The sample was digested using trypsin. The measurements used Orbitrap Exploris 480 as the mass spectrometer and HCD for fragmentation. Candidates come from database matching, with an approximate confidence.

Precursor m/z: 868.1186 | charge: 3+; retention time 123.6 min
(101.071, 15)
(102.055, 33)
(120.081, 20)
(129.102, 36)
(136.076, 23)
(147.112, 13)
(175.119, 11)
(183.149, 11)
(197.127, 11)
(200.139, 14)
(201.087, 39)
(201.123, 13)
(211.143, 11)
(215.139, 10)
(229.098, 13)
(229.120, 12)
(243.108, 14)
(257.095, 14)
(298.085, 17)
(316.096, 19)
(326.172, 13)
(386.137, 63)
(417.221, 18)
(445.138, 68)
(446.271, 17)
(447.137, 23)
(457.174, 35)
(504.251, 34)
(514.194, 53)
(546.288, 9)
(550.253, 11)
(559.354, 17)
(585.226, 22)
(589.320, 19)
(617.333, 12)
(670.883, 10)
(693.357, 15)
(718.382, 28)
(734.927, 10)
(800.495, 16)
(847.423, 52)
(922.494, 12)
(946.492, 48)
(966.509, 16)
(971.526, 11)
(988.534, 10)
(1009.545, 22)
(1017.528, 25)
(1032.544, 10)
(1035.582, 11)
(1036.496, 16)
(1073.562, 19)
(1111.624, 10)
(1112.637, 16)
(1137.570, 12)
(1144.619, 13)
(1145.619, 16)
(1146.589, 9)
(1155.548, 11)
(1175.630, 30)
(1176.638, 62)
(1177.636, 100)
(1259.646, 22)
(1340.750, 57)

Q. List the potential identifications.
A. LTELGLM[+15.9949]TIQNINQAVETLSGGQR 99%

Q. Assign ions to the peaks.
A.
101.071: immonium Q
102.055: immonium E
175.119: y1
197.127: b2-H2O
215.139: b2
243.108: internal GGQ
326.172: b3-H2O
417.221: y4
504.251: y5
617.333: y6
718.382: y7
847.423: y8
946.492: y9
988.534: b9
1017.528: y10

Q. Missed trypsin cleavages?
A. No.

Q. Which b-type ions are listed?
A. b2 and b9.